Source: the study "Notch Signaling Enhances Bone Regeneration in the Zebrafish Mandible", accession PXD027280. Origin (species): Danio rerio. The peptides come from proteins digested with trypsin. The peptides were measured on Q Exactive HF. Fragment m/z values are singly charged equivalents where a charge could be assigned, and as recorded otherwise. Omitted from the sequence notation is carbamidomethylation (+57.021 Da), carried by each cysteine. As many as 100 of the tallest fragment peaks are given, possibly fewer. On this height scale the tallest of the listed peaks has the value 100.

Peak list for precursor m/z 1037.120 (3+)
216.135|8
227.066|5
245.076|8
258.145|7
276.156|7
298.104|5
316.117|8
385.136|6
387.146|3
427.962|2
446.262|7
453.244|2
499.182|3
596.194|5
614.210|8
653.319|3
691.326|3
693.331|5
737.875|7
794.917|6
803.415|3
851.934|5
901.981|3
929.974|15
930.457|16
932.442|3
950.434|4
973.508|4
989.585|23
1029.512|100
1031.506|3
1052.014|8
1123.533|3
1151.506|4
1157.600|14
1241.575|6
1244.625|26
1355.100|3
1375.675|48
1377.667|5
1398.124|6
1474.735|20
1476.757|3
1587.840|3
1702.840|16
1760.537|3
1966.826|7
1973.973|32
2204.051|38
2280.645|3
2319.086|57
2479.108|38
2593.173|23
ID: EDASNNCDTEDGVDIVMSKPEVEEAVEK
Probability correct: 99%
Modifications: only the fixed ones; Molecular formula: C125H201N33O55S2; Matched intensity: 81%; Cleavages seen: 20 of 27; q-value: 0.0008; Source protein: Scaffold attachment factor B1 isoform X1 (safb, A0AC58IDS4); Location: 192-219; Protein's organism: Danio rerio; Stretches of unproven order: E1-D2, S4-N5, G12-V13, V22-E24, A25-V26, E27-K28
Annotated peaks:
m/z 1029.51: y9
m/z 2319.09: y21
m/z 1375.68: y12
m/z 2479.11: y22
m/z 2204.05: y20
m/z 1973.97: y18
m/z 1244.63: y11
m/z 2593.17: y23
m/z 1474.74: y13
m/z 1702.84: y15
m/z 929.97: y17++
m/z 1157.60: y10
m/z 245.08: b2
m/z 614.21: b6-NH3
m/z 316.12: b3
m/z 1052.01: y19++
m/z 216.14: int SK
m/z 737.88: y13++
m/z 258.15: y2-H2O
m/z 276.16: y2
m/z 446.26: y4
m/z 385.14: b4-H2O
m/z 227.07: b2-H2O
m/z 851.93: y15++
m/z 298.10: b3-H2O
m/z 1587.84: y14
m/z 803.42: y7
m/z 499.18: b5-H2O
m/z 932.44: y8